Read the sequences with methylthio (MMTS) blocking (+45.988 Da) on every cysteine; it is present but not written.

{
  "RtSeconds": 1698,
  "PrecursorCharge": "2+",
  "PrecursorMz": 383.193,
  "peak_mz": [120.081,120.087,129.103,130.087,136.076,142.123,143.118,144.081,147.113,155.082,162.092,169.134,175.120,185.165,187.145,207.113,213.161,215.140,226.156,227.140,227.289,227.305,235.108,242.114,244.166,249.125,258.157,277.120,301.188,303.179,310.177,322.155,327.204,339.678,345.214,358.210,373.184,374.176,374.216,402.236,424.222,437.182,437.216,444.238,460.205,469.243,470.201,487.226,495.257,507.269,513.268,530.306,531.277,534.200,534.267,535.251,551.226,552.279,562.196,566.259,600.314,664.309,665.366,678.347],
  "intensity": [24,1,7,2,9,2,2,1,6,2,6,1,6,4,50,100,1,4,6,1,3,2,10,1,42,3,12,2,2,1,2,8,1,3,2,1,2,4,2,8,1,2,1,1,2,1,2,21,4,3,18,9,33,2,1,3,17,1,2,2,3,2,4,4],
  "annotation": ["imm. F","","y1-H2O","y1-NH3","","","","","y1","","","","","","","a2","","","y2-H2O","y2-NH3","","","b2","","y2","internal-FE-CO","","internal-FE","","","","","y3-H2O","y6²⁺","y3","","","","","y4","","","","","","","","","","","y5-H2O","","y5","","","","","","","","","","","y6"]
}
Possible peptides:
1) SFEGTPK: 99%
Monoisotopic mass: 764.3705 Da
Share of listed intensity explained: 56%
Backbone bonds with an ion: 6 of 6
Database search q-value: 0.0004
Protein match: LIM domain-containing protein WLIM1 (WLIM1, Q94JX5)
Taxon: Arabidopsis thaliana
Residues the ladder does not order: none

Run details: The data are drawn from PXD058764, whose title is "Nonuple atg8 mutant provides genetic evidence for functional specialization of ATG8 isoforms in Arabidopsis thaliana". Material from Arabidopsis thaliana was analysed. Conditions of this sample: strain: Col-0; material: seedlings, 7-day-old; extract: streptavidin pull-down of biotinylated proteins, on-bead trypsin digest. Protein digestion was performed with trypsin. Run on Orbitrap Exploris 480, fragmented with HCD.